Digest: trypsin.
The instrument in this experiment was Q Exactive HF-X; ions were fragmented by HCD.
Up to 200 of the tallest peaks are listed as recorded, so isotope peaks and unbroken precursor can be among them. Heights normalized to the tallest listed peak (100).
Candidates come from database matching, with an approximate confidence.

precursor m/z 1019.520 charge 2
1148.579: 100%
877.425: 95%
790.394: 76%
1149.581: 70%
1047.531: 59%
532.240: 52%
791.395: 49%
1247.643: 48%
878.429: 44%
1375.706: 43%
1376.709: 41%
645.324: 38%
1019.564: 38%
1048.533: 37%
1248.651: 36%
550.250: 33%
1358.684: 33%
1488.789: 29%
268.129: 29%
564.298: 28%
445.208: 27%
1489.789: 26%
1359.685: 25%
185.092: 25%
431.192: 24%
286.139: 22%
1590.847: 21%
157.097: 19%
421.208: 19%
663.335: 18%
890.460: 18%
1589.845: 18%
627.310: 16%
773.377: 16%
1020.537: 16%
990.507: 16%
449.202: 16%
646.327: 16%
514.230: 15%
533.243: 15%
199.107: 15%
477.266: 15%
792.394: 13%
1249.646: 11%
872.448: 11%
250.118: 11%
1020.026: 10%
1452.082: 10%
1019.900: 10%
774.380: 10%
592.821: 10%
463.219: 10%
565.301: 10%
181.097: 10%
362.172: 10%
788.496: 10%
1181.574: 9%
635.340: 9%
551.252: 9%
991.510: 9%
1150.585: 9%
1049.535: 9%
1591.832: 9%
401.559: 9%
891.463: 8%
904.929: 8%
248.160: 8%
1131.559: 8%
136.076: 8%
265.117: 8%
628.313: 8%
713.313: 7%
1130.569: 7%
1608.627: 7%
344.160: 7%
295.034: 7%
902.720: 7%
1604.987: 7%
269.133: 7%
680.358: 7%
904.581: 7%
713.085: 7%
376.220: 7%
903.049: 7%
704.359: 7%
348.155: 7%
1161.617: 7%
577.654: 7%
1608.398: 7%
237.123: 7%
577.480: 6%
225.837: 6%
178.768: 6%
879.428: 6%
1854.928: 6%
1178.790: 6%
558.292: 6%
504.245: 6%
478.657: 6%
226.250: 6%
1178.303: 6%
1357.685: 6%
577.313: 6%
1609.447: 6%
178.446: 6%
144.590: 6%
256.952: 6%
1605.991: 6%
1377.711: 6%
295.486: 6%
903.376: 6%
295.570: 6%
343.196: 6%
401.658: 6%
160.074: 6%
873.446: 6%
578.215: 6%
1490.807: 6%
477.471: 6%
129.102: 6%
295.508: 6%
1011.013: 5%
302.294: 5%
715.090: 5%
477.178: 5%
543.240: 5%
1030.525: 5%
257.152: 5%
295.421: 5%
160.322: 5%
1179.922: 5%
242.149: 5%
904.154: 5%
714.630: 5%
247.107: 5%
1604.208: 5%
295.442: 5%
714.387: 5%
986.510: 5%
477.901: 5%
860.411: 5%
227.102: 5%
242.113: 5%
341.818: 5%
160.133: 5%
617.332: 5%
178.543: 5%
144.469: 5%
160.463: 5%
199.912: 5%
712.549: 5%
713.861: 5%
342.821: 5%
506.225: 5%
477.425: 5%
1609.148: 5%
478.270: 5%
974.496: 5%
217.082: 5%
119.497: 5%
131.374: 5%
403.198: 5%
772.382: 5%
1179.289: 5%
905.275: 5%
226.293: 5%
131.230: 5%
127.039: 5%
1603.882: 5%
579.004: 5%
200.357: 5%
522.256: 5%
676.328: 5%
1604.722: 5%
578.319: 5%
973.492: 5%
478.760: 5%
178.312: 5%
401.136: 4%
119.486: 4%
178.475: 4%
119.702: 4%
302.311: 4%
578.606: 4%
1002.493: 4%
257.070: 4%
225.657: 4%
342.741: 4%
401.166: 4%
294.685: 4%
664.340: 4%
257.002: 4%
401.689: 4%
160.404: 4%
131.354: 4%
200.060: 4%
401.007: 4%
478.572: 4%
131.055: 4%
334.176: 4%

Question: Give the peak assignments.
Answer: y2 +TK (248.160); y3 +Q (376.220); y4 +T (477.266); y5 +S (564.298); y7 +PE (790.394); y8 +S (877.425); y9 +I (990.507); y10 +G (1047.531); y11 +T (1148.579); y12 +V (1247.643); y13 +Q (1375.706); y14 +I (1488.789); y15 +T (1589.845); b2 +SP (185.092); b3 +T (286.139); b4 +Y (449.202); b5 +T (550.250); b6 +I (663.335); b8 +QV (890.460); b11 +TGI (1161.617); y1-H2O (129.102); y7-H2O (772.382); y11-H2O (1130.569); y11-NH3 (1131.559); y13-H2O (1357.685); y13-NH3 (1358.684); b3-H2O (268.129); b4-H2O (431.192); b5-H2O (532.240); b6-H2O (645.324); b7-H2O (773.377); b8-H2O (872.448); b9-H2O (973.492); b10-H2O (1030.525); a2 (157.097); a4 (421.208); a5 (522.256); a6 (635.340); parent-NH3++ (1011.013); int PT-H2O (181.097); int PT (199.107); int ES (217.082); int PE (227.102); int TY-CO (237.123); int IQ (242.149); int TY-H2O (247.107); int TY (265.117); int TIQ (343.196); int PTY-H2O (344.160); int PTY (362.172); int SPES (401.166); int PTYT (463.219); int PESTQ (543.240); int PTYTIQ (704.359); Imm-Y (136.076); b3-H2O M+1 (269.133); b5-H2O M+1 (533.243); b5 M+1 (551.252); y5 M+1 (565.301); b6-H2O M+1 (646.327); b6 M+1 (664.340); b7-H2O M+1 (774.380); y7 M+1 (791.395); y7 M+2 (792.394); b8-H2O M+1 (873.446); y8 M+1 (878.429); y8 M+2 (879.428); b8 M+1 (891.463); b9-H2O M+1 (974.496); y9 M+1 (991.510); y10 M+1 (1048.533); y10 M+2 (1049.535); y11 M+1 (1149.581); y11 M+2 (1150.585); y12 M+1 (1248.651); y12 M+2 (1249.646); y13-NH3 M+1 (1359.685); y13 M+1 (1376.709); y13 M+2 (1377.711); y14 M+1 (1489.789); y15 M+1 (1590.847)

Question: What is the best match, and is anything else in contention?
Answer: SPTYTIQVTGISPESTQTK (confident)